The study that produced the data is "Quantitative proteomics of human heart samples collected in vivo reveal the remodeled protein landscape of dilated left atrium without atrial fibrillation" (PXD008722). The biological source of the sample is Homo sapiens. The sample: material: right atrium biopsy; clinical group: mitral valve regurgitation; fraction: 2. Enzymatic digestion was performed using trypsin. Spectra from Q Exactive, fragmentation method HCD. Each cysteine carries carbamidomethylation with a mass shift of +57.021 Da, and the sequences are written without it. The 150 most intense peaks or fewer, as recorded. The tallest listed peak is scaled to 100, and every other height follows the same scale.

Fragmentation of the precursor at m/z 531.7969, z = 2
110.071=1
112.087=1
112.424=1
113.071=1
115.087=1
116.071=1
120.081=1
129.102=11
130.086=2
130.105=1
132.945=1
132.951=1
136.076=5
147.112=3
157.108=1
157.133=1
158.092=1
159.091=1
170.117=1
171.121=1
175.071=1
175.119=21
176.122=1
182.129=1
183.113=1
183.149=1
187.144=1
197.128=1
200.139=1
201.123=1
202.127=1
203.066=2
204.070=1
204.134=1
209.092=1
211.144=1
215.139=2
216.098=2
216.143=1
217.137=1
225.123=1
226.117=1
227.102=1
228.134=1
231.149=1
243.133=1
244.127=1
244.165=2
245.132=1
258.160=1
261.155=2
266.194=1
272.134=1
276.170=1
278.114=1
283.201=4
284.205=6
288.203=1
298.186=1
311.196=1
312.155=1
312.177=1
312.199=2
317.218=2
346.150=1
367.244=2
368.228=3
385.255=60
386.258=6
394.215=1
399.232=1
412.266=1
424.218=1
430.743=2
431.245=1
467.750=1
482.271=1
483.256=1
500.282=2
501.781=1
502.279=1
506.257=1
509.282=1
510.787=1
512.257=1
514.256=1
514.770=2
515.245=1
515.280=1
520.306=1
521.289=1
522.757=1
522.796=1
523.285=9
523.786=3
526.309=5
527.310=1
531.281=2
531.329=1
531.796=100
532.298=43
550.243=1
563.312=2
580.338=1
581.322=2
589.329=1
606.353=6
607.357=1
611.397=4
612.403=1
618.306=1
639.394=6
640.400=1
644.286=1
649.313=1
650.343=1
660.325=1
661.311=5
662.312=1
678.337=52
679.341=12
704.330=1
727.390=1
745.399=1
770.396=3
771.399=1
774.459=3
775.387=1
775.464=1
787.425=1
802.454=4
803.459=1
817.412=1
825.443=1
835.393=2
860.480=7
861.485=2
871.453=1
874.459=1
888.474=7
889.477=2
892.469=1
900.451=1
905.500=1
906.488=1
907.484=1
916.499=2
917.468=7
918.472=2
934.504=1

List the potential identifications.
KFMRDPIR
Certainty: 99%

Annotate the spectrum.
- 112.087: imm R-NH3
- 120.081: imm F
- 157.108: y1-H2O
- 158.092: y1-NH3
- 175.119: y1
- 176.122: y1 13C
- 183.149: internal PI-CO
- 211.144: internal PI
- 258.160: b2-H2O
- 272.134: internal RD
- 276.170: b2
- 288.203: y2
- 367.244: y3-H2O
- 368.228: y3-NH3
- 385.255: y3
- 386.258: y3 13C
- 394.215: y6²⁺
- 467.750: y7²⁺
- 482.271: y4-H2O
- 483.256: y4-NH3
- 500.282: y4
- 522.796: precursor-H2O²⁺
- 523.285: precursor-NH3²⁺
- 523.786: precursor-NH3²⁺ 13C
- 531.796: precursor²⁺
- 532.298: precursor²⁺ 13C
- 550.243: internal FMRD
- 563.312: b4
- 650.343: a5
- 660.325: b5-H2O
- 661.311: b5-NH3
- 662.312: b5-NH3 13C
- 678.337: b5
- 679.341: b5 13C
- 770.396: y6-NH3
- 771.399: y6-NH3 13C
- 775.387: b6
- 787.425: y6
- 860.480: a7
- 861.485: a7 13C
- 871.453: b7-NH3
- 888.474: b7
- 889.477: b7 13C
- 917.468: y7-NH3
- 918.472: y7-NH3 13C
Probably mixed in: RIAANIYNK, charge 2, m/z 531.81; its peaks: y1 147.112, y2 261.155, b4 412.266, y3 424.218, b5 526.309, b6 639.394, b7 802.454, b8 916.499